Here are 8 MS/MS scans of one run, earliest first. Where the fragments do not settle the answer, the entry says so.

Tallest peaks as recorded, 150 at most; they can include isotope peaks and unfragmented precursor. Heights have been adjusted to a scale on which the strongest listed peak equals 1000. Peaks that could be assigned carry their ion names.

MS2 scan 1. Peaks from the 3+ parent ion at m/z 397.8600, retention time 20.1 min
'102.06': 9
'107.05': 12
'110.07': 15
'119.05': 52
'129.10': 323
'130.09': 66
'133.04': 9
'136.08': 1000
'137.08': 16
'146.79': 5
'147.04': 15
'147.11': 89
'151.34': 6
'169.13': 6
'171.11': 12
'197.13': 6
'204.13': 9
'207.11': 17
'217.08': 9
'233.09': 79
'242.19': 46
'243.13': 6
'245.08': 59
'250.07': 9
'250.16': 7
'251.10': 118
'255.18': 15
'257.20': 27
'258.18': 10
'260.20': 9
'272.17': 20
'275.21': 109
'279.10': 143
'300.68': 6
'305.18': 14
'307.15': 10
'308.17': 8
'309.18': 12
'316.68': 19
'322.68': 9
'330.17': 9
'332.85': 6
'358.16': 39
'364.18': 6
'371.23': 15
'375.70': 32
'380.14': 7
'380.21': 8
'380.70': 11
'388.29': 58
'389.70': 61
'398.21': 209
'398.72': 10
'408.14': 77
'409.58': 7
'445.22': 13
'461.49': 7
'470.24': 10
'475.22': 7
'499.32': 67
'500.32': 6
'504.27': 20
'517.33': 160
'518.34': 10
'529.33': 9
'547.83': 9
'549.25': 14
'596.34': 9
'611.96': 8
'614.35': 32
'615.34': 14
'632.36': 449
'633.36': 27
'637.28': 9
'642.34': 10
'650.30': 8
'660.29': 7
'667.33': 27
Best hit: not identified

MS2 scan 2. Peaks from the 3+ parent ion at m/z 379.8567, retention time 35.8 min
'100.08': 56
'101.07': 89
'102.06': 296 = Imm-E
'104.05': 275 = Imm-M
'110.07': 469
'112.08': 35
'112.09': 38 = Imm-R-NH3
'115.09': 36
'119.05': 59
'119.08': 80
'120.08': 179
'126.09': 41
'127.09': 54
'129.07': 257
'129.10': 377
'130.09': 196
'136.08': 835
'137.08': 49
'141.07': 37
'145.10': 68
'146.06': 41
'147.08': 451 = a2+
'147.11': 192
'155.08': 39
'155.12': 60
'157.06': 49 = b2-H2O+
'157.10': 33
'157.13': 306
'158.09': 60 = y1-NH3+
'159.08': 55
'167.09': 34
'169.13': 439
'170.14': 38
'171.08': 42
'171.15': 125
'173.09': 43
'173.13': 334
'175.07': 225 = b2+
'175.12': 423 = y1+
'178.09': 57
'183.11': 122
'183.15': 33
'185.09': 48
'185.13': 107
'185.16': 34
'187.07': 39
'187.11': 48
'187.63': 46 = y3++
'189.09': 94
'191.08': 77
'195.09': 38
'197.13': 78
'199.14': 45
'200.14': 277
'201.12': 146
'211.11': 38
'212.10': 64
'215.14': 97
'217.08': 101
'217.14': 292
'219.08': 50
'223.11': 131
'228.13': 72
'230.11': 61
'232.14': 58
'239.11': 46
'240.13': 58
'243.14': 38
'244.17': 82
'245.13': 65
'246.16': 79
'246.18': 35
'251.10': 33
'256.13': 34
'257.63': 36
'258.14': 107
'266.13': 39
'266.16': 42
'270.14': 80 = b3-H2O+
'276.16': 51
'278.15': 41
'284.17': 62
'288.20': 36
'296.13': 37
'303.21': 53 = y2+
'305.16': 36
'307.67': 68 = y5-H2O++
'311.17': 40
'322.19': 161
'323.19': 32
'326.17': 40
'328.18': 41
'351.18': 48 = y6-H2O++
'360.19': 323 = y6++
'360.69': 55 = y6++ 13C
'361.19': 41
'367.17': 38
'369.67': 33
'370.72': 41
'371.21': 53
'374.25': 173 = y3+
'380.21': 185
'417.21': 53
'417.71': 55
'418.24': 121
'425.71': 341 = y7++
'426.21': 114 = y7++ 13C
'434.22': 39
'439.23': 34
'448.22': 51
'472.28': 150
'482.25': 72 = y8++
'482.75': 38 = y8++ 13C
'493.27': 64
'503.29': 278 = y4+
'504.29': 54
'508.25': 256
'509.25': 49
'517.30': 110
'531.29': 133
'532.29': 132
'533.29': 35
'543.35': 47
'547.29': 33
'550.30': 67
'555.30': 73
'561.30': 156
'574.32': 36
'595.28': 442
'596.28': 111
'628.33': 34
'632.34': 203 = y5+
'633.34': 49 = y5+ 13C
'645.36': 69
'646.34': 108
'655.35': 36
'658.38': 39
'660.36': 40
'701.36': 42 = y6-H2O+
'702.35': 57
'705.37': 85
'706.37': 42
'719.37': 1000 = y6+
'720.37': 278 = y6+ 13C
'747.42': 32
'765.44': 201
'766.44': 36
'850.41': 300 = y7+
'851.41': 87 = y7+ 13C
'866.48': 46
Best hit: SSLMSEEAKR, confident
Molecular formula: C45H80N14O18S
Monoisotopic mass: 1136.5496 Da
Source protein: Syntaxin-8 (Stx8, O88983)
Location: 109-118

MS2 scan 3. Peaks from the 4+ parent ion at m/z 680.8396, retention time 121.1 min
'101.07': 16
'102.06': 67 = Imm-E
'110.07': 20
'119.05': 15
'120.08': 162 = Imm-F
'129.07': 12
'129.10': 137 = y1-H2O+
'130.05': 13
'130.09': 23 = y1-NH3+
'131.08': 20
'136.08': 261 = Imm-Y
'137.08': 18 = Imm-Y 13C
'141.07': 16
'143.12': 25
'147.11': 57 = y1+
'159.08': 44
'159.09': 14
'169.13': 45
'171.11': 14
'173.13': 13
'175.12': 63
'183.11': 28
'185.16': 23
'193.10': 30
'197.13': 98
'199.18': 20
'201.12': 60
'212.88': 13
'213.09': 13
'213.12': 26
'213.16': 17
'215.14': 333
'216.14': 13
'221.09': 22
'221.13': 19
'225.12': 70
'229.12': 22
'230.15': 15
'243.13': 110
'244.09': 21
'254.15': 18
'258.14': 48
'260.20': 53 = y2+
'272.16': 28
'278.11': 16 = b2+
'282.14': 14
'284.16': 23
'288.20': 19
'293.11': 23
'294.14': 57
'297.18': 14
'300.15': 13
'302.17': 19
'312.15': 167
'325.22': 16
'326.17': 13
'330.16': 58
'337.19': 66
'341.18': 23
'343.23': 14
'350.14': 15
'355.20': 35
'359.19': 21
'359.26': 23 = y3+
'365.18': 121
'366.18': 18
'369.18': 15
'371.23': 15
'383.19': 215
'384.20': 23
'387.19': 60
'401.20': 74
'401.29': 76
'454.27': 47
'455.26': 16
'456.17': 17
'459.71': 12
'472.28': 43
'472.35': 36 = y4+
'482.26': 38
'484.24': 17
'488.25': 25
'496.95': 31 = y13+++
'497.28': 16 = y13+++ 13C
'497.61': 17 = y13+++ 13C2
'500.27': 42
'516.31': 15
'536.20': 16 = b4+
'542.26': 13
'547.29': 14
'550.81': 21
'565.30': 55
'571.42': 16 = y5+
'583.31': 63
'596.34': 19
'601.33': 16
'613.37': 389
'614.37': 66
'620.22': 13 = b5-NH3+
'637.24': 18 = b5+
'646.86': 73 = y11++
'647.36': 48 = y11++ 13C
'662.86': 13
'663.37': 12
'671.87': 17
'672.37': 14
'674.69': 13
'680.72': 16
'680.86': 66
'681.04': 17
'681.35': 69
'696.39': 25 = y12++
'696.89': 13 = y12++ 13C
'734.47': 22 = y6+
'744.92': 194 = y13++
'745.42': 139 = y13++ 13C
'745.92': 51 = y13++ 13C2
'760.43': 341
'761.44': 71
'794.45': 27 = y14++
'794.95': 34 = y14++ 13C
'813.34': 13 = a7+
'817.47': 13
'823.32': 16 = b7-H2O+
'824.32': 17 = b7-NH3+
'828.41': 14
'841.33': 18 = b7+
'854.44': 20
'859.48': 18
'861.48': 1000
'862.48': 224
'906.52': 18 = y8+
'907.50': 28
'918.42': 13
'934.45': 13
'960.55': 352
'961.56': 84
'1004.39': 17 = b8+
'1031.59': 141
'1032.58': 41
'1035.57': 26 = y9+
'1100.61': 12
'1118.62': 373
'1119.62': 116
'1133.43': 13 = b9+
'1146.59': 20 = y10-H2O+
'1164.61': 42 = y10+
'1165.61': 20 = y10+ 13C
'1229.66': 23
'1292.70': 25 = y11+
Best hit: YNEETFGYEVPVKEEGDYVLVLK, confident
Molecular formula: C126H186N26O41
Monoisotopic mass: 2719.3269 Da
Source protein: Malectin (Mlec, Q6ZQI3)
Location: 103-125
Another precursor seems to contribute: ELSAVTFPDIIR (2+, m/z 680.88): y1+ 175.12, b2+ 243.13, y2+ 288.20, b3+ 330.16, b4+ 401.20, y3+ 401.29, b5+ 500.27, y4+ 516.31, y5+ 613.37, y6+ 760.43, y7+ 861.48, y8+ 960.55, y9+ 1031.59, y10+ 1118.62

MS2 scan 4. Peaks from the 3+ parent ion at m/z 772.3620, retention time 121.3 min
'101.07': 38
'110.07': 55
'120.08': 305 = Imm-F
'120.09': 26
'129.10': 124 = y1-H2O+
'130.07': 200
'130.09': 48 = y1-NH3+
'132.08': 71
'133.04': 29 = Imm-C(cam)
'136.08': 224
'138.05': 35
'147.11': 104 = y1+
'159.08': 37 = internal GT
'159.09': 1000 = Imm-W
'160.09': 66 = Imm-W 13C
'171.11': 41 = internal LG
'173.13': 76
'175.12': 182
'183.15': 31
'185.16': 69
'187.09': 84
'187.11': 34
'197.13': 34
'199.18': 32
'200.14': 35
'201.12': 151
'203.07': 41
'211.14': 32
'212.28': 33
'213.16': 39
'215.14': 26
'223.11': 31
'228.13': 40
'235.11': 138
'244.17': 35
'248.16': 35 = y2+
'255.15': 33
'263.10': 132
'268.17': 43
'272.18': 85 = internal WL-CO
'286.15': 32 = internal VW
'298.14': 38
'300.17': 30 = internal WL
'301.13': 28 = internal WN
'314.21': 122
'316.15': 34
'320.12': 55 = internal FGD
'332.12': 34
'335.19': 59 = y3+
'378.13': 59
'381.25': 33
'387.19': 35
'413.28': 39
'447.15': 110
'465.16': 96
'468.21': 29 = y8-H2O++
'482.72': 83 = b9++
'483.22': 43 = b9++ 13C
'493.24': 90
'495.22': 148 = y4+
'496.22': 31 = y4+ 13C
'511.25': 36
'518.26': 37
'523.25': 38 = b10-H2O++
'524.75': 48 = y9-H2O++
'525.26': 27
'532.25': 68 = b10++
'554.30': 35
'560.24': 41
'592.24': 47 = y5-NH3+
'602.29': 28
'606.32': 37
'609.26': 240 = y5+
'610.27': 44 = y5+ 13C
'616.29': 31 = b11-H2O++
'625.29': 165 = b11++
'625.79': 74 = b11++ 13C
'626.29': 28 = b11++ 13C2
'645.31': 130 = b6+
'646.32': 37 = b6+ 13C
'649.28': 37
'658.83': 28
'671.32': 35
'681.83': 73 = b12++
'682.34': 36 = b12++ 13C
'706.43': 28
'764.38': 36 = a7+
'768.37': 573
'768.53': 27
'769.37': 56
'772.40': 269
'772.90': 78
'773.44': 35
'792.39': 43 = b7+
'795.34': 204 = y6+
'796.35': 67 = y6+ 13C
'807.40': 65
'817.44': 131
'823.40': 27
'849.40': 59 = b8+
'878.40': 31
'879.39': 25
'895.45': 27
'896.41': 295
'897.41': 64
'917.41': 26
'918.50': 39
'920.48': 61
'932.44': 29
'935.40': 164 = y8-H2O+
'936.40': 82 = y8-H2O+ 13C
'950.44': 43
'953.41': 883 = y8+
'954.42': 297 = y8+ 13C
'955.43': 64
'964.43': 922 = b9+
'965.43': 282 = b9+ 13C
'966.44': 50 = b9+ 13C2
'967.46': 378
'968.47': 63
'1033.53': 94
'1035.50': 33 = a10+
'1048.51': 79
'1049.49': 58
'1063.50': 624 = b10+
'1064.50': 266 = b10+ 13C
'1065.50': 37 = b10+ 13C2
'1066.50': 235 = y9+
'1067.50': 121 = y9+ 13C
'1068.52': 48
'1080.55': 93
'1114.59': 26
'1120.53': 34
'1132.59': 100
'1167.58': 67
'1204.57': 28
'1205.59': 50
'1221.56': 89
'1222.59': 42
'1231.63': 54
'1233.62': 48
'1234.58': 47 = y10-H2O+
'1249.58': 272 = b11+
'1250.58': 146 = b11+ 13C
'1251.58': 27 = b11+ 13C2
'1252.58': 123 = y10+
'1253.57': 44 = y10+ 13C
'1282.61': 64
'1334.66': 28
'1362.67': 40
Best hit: RLGTGC(+57.02)FGDVWLGTWNC(+57.02)STK, confident
Molecular formula: C101H151N29O30S2
Monoisotopic mass: 2314.0623 Da
Source protein: Tyrosine-protein kinase Fgr (Fgr, P14234)
Location: 256-275
Another precursor seems to contribute: DFDSLAQPSFFDR (2+, m/z 772.85): y1+ 175.12, b2+ 263.10, b3+ 378.13, b4+ 465.16, b6+ 649.28, y6+ 768.37, y8+ 967.46, y9+ 1080.55, y10+ 1167.58, y11+ 1282.61

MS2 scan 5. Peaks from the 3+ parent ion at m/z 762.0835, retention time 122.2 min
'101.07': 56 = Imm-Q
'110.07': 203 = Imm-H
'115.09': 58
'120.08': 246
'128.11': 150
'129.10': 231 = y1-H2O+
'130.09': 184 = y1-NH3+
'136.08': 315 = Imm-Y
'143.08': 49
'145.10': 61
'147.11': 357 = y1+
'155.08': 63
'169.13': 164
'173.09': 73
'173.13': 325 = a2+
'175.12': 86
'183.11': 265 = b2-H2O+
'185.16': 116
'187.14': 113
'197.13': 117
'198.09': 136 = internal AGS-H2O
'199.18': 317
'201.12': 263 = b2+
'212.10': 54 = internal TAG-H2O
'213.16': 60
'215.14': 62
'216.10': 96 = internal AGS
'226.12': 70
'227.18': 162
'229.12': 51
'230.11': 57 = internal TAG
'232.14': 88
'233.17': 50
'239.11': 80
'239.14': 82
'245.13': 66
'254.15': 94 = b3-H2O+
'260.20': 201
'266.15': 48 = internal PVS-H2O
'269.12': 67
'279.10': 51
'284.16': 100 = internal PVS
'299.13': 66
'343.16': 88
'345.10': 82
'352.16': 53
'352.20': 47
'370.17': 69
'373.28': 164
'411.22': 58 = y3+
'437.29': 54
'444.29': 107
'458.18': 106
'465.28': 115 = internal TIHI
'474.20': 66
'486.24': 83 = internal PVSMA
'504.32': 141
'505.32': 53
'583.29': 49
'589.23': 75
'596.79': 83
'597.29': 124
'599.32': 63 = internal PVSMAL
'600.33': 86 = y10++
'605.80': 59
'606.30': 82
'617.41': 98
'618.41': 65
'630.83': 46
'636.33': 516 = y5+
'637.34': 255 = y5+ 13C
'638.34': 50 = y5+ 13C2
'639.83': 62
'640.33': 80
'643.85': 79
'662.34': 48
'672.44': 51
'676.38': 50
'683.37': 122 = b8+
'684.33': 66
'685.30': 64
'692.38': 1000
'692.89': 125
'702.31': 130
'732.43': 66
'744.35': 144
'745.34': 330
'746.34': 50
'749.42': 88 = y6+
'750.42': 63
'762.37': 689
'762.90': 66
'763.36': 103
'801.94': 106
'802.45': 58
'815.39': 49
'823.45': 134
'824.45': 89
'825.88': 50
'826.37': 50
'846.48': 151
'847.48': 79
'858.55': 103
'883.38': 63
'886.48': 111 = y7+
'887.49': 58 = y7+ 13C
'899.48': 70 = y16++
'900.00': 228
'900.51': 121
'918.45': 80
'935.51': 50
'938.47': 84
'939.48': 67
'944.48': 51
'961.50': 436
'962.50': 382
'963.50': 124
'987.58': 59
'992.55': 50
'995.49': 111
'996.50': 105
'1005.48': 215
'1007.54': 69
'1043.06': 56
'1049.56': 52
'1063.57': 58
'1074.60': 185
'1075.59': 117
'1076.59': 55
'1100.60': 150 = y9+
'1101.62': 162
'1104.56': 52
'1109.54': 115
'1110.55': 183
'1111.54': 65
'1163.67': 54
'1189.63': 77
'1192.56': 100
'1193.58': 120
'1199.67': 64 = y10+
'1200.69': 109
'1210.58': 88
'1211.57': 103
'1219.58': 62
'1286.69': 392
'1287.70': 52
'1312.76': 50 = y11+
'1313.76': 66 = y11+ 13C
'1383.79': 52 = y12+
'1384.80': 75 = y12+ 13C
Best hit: VTAGSAPVSMALVTIHIPQYTK, fairly confident
Molecular formula: C103H170N26O30S
Monoisotopic mass: 2283.2297 Da
Source protein: Integrin alpha-2 (Itga2, Q62469)
Location: 974-995

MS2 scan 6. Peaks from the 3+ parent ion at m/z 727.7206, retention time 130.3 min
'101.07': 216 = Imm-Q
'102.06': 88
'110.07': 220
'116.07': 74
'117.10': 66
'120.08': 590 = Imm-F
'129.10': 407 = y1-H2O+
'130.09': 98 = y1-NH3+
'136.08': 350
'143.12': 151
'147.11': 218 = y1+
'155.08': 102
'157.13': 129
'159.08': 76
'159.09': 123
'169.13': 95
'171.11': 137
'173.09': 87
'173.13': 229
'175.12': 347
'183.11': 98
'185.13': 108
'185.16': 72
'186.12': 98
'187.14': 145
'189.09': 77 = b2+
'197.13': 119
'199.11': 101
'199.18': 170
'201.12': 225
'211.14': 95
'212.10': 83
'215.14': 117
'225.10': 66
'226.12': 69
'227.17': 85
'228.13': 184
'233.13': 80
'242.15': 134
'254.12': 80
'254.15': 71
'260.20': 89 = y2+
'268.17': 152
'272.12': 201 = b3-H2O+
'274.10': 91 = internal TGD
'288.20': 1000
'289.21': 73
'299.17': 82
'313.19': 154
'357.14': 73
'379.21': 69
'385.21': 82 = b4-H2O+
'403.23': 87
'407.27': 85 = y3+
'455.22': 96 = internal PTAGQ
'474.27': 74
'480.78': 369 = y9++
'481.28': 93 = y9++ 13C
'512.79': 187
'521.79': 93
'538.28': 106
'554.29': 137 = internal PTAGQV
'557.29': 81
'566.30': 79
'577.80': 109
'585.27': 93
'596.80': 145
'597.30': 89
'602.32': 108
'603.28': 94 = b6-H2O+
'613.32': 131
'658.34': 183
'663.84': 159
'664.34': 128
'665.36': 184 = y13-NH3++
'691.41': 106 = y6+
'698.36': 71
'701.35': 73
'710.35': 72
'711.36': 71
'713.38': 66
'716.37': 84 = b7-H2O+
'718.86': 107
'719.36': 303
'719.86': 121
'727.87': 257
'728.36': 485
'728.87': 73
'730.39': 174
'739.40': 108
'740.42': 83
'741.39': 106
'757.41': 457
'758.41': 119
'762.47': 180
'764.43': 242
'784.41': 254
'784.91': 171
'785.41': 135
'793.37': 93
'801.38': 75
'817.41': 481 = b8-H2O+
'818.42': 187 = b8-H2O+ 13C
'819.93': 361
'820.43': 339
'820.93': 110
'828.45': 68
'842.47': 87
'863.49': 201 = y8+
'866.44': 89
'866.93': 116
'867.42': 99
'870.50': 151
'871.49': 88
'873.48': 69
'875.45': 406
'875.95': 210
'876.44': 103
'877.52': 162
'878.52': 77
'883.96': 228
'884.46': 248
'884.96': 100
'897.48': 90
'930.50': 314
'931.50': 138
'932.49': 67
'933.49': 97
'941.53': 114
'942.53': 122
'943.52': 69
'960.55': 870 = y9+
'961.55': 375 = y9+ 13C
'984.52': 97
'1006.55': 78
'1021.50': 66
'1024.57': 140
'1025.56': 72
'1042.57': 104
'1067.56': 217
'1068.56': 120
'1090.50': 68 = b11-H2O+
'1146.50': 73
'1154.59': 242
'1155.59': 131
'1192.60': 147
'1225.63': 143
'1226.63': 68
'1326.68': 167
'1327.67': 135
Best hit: STTISMITGDTIPTAGQVFLK, fairly confident
Molecular formula: C96H161N23O32S
Monoisotopic mass: 2180.1399 Da
Source protein: ATP-binding cassette sub-family A member 9 (Abca9, Q8K449)
Location: 1332-1352

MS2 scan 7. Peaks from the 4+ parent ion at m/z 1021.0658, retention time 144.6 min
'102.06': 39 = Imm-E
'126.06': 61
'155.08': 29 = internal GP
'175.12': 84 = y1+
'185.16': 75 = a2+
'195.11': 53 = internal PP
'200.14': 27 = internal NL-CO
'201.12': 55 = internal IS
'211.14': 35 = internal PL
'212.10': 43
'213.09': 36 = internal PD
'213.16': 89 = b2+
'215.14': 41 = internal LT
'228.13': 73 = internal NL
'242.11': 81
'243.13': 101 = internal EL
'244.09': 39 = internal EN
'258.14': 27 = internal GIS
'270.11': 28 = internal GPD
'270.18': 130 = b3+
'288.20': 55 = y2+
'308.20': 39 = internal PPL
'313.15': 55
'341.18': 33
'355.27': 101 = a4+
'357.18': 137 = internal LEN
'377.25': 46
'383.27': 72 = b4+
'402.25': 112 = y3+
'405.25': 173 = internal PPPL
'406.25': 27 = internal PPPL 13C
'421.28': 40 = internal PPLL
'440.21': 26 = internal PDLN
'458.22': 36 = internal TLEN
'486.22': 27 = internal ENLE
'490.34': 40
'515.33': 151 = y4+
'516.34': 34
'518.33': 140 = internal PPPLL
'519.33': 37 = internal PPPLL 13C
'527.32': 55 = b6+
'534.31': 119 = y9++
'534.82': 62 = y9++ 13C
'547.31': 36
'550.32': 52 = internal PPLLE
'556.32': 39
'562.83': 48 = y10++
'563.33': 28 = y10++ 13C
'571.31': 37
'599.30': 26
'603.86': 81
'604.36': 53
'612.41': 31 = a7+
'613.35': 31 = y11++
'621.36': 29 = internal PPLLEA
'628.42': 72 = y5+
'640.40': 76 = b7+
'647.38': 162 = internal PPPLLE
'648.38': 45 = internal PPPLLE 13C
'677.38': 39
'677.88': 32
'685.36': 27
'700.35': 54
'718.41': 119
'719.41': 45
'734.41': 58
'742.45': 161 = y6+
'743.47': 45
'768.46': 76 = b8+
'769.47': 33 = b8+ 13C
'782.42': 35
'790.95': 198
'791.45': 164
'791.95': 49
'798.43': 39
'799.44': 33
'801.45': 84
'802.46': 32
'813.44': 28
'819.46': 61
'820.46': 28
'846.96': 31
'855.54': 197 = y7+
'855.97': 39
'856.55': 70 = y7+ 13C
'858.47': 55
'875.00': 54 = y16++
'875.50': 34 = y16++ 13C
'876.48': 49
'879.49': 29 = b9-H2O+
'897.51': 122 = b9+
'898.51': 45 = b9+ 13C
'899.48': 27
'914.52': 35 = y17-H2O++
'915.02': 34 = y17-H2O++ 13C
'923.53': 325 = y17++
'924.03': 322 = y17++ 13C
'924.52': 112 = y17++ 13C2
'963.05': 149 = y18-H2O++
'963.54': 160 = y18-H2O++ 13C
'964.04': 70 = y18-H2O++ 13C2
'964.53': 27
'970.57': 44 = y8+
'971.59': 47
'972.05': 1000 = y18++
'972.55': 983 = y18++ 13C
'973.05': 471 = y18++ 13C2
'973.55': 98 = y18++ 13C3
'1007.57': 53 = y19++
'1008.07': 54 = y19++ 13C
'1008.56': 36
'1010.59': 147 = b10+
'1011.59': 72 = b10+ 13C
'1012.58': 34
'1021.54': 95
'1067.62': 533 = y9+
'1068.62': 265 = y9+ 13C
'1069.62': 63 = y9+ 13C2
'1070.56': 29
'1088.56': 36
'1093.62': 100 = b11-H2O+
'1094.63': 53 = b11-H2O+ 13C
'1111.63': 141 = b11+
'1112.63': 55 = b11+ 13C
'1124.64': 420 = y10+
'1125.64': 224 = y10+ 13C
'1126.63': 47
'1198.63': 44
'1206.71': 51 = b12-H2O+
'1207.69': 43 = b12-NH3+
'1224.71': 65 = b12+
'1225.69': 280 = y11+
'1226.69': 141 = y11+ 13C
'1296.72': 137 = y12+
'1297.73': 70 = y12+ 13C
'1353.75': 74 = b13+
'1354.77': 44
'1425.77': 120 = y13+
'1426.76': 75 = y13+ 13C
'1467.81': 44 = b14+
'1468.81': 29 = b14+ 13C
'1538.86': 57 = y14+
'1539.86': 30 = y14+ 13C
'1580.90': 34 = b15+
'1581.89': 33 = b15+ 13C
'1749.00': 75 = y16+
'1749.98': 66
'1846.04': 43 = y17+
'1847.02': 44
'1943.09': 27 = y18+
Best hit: VLGISGLQELTLENLEVTGTAPPPLLEATGPDLNILNLR, confident
Molecular formula: C182H306N46O59
Monoisotopic mass: 4080.2358 Da
Source protein: Monocyte differentiation antigen CD14 (Cd14, P10810)
Location: 108-146

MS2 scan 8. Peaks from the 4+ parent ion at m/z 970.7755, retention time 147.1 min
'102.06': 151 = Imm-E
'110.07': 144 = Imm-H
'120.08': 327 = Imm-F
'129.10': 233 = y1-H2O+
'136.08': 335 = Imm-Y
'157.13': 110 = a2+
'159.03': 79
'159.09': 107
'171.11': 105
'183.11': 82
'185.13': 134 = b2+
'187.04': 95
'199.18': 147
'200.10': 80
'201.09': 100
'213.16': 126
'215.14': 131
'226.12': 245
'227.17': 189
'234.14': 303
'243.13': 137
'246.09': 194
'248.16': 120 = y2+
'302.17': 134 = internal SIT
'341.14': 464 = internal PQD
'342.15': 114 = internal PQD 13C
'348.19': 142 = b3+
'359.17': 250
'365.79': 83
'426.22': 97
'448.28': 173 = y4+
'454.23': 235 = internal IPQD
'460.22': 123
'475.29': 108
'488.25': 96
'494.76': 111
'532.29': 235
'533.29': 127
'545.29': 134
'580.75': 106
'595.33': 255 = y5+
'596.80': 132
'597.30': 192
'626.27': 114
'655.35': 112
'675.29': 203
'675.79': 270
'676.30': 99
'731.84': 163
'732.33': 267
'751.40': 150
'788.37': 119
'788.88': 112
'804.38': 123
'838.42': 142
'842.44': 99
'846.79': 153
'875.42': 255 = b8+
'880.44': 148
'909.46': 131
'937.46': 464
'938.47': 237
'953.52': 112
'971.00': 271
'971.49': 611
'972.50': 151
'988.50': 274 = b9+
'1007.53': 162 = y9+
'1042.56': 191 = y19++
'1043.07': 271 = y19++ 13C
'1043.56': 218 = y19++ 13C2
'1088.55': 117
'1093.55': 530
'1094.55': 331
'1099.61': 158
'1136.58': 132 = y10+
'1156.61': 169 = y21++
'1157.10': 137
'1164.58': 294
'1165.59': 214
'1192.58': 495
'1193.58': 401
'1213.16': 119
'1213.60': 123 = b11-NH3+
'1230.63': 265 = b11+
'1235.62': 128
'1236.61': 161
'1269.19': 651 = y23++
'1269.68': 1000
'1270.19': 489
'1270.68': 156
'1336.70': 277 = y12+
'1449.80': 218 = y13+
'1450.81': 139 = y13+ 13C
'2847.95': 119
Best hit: ALYLDGNQLLEIPQDLPSSLHLLSLEANNIFSITK, fairly confident
Molecular formula: C176H283N43O55
Monoisotopic mass: 3879.0670 Da
Source protein: Toll-like receptor 7 (Tlr7, P58681)
Location: 131-165

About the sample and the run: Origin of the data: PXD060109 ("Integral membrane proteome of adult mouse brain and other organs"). The specimen is from Mus musculus. Recorded for this sample: genotype: wild type; material: spleen; extract: integral membrane fraction (carbonate-extracted); time: adult. The protein sample was treated with trypsin for digestion.